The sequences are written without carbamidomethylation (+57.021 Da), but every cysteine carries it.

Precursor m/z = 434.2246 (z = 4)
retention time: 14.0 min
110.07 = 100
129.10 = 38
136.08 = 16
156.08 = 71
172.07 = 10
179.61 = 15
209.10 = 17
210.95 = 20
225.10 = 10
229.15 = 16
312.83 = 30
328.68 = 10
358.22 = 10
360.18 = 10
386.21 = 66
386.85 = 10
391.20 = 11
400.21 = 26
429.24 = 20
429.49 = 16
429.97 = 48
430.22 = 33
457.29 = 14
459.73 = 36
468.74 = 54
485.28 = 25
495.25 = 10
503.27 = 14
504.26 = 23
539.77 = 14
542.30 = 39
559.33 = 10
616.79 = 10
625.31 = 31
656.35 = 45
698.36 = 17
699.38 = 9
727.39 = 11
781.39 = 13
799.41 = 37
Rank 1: ARSAVGNAAHTSDRALH
Match probability: 99%
Molecular formula: C70H116N28O24 | Protein: Breast cancer anti-estrogen resistance protein 1 (BCAR1, P56945) | Position in protein: 522-538 | Taxon: Homo sapiens | Peptide ends: one end was not made by the enzyme
Fragment annotation: 156.08 is y1; 698.36 is y6; 799.41 is y7; 400.21 is y7^2; 468.74 is y8^2; 312.83 is y8^3; 504.26 is y9^2; 539.77 is y10^2; 360.18 is y10^3; 625.31 is y12^2; 386.21 is b4; 485.28 is b5; 542.30 is b6; 656.35 is b7; 328.68 is b7^2; 727.39 is b8; 495.25 is y9-H2O^2; 616.79 is y12-NH3^2; 781.39 is b9-NH3; 391.20 is b9-NH3^2; 459.73 is b10-NH3^2; 358.22 is a4; 457.29 is a5; 429.97 is p-NH3^4; 172.07 is int(GN); 209.10 is int(AH); 110.07 is imm. H; 430.22 is p-NH3^4 isotope

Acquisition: The sample derives from Homo sapiens. Sample details: material: prefrontal cortex, sarkosyl-insoluble filament extract; clinical group: FTLD-TDP type C; extract: sarkosyl-insoluble, chymotrypsin digest; fraction: 3. The protein sample was treated with chymotrypsin for digestion. The spectra come from Q Exactive Plus, and fragmentation was by HCD.